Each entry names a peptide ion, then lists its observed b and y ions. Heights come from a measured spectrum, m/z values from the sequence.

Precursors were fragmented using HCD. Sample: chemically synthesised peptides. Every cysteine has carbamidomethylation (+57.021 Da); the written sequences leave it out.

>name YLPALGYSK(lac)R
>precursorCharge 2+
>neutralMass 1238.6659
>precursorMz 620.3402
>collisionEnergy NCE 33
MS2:
175.12 = 8 "y1"
277.15 = 10 "b2"
374.21 = 2 "b3"
375.24 = 3 "y2"
398.22 = 2 "y6²⁺"
445.24 = 6 "b4"
462.27 = 13 "y3"
482.27 = 51 "y8²⁺"
538.81 = 2 "y9²⁺"
625.33 = 15 "y4"
682.35 = 82 "y5"
778.41 = 1 "b7"
795.44 = 81 "y6"
866.47 = 54 "y7"
963.53 = 100 "y8"

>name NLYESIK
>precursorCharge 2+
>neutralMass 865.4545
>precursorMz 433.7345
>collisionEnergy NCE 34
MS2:
147.11 = 65 "y1"
228.13 = 13 "b2"
260.20 = 26 "y2"
320.17 = 10 "y5²⁺"
347.23 = 63 "y3"
391.20 = 2 "b3"
476.27 = 62 "y4"
639.33 = 100 "y5"
752.42 = 13 "y6"

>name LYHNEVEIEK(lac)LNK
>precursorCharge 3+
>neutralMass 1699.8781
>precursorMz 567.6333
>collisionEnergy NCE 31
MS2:
147.11 = 66 "y1"
261.16 = 65 "y2"
277.15 = 1 "b2"
287.68 = 10 "y4²⁺"
329.15 = 27 "b5²⁺"
352.20 = 2 "y5²⁺"
374.24 = 65 "y3"
378.69 = 4 "b6²⁺"
408.74 = 6 "y6²⁺"
414.21 = 22 "b3"
443.21 = 22 "b7²⁺"
473.27 = 1 "y7²⁺"
528.26 = 15 "b4"
574.36 = 70 "y4"
587.32 = 2 "y9²⁺"
657.30 = 100 "b5"
703.40 = 88 "y5"
756.37 = 55 "b6"
794.40 = 1 "y12²⁺"
816.48 = 75 "y6"
885.41 = 73 "b7"
945.53 = 45 "y7"
998.49 = 11 "b8"
1044.59 = 1 "y8"
1127.54 = 7 "b9"
1287.68 = 3 "y10"
1327.65 = 4 "b10"

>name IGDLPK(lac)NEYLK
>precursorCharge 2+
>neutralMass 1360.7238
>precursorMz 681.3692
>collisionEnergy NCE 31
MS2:
147.11 = 24 "y1"
171.11 = 15 "b2"
260.20 = 11 "y2"
286.14 = 100 "b3"
399.22 = 6 "b4"
423.26 = 7 "y3"
433.73 = 9 "y6²⁺"
470.24 = 7 "b8²⁺"
482.26 = 56 "y7²⁺"
496.28 = 1 "b5"
538.80 = 7 "y8²⁺"
551.77 = 1 "b9²⁺"
552.30 = 1 "y4"
624.83 = 2 "y10²⁺"
666.35 = 12 "y5"
696.39 = 2 "b6"
810.44 = 3 "b7"
939.48 = 1 "b8"
963.51 = 83 "y7"
1076.60 = 9 "y8"
1191.63 = 5 "y9"
1215.63 = 2 "b10"
1248.65 = 11 "y10"

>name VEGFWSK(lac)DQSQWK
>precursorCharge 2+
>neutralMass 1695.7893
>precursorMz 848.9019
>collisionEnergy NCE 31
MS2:
147.11 = 22 "y1"
229.12 = 75 "b2"
286.14 = 59 "b3"
333.19 = 32 "y2"
433.21 = 12 "b4"
461.25 = 11 "y3"
496.25 = 3 "y7²⁺"
511.23 = 1 "b8²⁺"
539.76 = 2 "y8²⁺"
548.28 = 25 "y4"
619.29 = 10 "b5"
632.80 = 10 "y9²⁺"
676.34 = 14 "y5"
706.32 = 4 "b6"
706.34 = 4 "y10²⁺"
791.37 = 31 "y6"
799.37 = 3 "y12²⁺"
906.44 = 1 "b7"
991.48 = 16 "y7"
1021.46 = 11 "b8"
1078.52 = 100 "y8"
1236.55 = 1 "b10"
1264.60 = 40 "y9"
1411.66 = 3 "y10"
1468.69 = 13 "y11"
1597.73 = 1 "y12"

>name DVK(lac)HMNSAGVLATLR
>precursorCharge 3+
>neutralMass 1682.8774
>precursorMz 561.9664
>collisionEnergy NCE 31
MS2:
175.12 = 33 "y1"
215.10 = 11 "b2"
230.65 = 1 "y4²⁺"
287.19 = 8 "y5²⁺"
288.20 = 36 "y2"
389.25 = 35 "y3"
399.18 = 10 "b6²⁺"
415.22 = 5 "b3"
442.70 = 13 "b7²⁺"
460.29 = 96 "y4"
478.22 = 1 "b8²⁺"
501.29 = 13 "y10²⁺"
506.73 = 7 "b9²⁺"
552.28 = 14 "b4"
573.37 = 100 "y5"
635.34 = 1 "y12²⁺"
672.44 = 10 "y6"
683.32 = 7 "b5"
729.46 = 74 "y7"
735.40 = 6 "y13²⁺"
784.93 = 2 "y14²⁺"
797.36 = 8 "b6"
884.39 = 11 "b7"
887.53 = 5 "y9"
955.43 = 3 "b8"
1001.57 = 1 "y10"
1012.45 = 31 "b9"
1111.52 = 13 "b10"
1132.61 = 1 "y11"
1224.60 = 1 "b11"

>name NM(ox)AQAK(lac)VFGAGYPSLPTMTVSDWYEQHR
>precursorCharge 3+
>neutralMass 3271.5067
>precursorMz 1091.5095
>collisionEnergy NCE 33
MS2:
175.12 = 40 "y1"
262.09 = 62 "b2"
312.18 = 10 "y2"
333.12 = 21 "b3"
440.24 = 21 "y3"
461.18 = 23 "b4"
518.25 = 8 "b9²⁺"
532.22 = 23 "b5"
569.28 = 15 "y4"
732.33 = 44 "b6"
732.34 = 44 "y5"
825.37 = 22 "y13²⁺"
831.40 = 15 "b7"
881.91 = 4 "y14²⁺"
918.42 = 69 "y6"
973.96 = 13 "y16²⁺"
978.47 = 7 "b8"
1033.45 = 11 "y7"
1106.53 = 5 "b10"
1120.48 = 67 "y8"
1163.55 = 8 "b11"
1219.55 = 25 "y9"
1221.56 = 4 "y21²⁺"
1320.60 = 32 "y10"
1326.61 = 4 "b12"
1451.64 = 19 "y11"
1552.68 = 15 "y12"
1649.74 = 100 "y13"
1762.82 = 6 "y14"
1849.85 = 4 "y15"
1946.91 = 17 "y16"

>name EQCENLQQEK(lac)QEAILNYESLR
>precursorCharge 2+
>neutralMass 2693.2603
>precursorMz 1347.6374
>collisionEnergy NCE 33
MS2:
175.12 = 53 "y1"
375.24 = 56 "y3"
781.38 = 44 "y6"
894.47 = 100 "y7"
1007.55 = 71 "y8"
1078.59 = 65 "y9"